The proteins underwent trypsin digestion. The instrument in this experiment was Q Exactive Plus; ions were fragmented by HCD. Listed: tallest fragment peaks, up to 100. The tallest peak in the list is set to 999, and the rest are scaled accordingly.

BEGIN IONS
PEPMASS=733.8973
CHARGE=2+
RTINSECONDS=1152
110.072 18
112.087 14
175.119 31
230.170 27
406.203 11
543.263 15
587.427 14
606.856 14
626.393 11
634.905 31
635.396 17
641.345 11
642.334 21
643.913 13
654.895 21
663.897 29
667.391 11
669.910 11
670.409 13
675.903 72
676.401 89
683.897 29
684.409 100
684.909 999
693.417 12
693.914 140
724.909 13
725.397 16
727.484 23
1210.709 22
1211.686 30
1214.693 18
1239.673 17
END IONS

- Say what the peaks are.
  imm(H) at 110.072, imm(R-NH3) at 112.087, y1 at 175.119, whole tag at 230.170, y4 at 406.203, y5 at 543.263, b1 at 587.427, y6 at 642.334, p-H3PO4^2+ at 684.909, b3-H3PO4 at 727.484

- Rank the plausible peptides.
  [TMT6plex]-K[TMT6plex]AS[Phospho]VHSSGR
P(correct): 0.99

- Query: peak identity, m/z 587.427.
  The peak at m/z 587.427 is the ion b1, which here means the first residue (K), charge 1+.

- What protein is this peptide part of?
  FACT complex subunit SPT16 (Supt16h, Q920B9), residues 1021 to 1029 (not unique: other genes encoding it, 1).

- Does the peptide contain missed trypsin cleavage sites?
  Number missed: 1, directly after K1.

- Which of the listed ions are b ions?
  b1.